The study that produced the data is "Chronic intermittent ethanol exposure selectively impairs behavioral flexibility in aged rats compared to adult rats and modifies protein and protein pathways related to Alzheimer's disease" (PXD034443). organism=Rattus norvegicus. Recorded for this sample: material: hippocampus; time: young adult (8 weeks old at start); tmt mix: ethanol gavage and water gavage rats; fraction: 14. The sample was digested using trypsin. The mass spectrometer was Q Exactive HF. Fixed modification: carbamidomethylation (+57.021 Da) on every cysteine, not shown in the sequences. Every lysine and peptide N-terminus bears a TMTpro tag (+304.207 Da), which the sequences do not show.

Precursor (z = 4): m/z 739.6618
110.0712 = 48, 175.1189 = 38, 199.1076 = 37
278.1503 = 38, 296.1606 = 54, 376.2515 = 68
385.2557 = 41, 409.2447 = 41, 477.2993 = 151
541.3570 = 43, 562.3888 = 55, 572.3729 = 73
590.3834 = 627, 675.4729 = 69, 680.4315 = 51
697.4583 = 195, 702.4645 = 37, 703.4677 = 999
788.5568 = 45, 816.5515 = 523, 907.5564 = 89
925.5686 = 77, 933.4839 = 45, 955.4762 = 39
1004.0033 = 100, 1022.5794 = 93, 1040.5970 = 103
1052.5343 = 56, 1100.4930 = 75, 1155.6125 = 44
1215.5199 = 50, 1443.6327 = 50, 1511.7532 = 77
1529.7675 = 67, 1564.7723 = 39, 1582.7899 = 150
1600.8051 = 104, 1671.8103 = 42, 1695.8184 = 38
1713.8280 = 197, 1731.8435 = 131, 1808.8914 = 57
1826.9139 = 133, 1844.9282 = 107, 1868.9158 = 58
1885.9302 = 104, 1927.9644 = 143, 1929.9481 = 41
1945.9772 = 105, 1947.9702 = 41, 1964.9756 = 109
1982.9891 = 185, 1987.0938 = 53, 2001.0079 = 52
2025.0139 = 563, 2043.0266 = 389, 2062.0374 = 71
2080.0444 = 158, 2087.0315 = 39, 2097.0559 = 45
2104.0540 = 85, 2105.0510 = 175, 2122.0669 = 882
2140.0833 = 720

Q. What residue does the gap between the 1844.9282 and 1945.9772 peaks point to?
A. A residue mass of 101.0477, that of threonine (T), matches the observed gap of 101.0490.

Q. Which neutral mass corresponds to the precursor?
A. First m/z − 1.00728, then × 4: 2954.618 Da.

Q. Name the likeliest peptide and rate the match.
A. ATLLLPPTLMAASSEDDIDRRPIR [very high, 99%]

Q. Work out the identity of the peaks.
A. 703.4677 [b4] | 2122.0669 [y19-H2O] | 2140.0833 [y19] | 590.3834 [b3] | 2025.0139 [y18-H2O] | 816.5515 [b5] | 2043.0266 [y18] | 1713.8280 [y15-H2O] | 697.4583 [y5] | 477.2993 [b2] | 1582.7899 [y14-H2O] | 1927.9644 [y17-H2O] | 1826.9139 [y16-H2O] | 1731.8435 [y15] | 1844.9282 [y16] | 1945.9772 [y17] | 1600.8051 [y14] | 1040.5970 [y8] | 1022.5794 [y8-H2O] | 907.5564 [y7-H2O] | 1511.7532 [y13-H2O] | 925.5686 [y7] | 572.3729 [b3-H2O] | 675.4729 [a4] | 376.2515 [b1] | 1529.7675 [y13] | 562.3888 [a3] | 296.1606 [int PPT] | 680.4315 [y5-NH3] | 788.5568 [a5] | 1155.6125 [y9] | 541.3570 [y4] | 385.2557 [y3] | 409.2447 [int LPPT] | 278.1503 [int PPT-H2O] | 175.1189 [y1] | 199.1076 [int PT]

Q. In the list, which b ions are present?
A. b1, b2, b3, b4 and b5.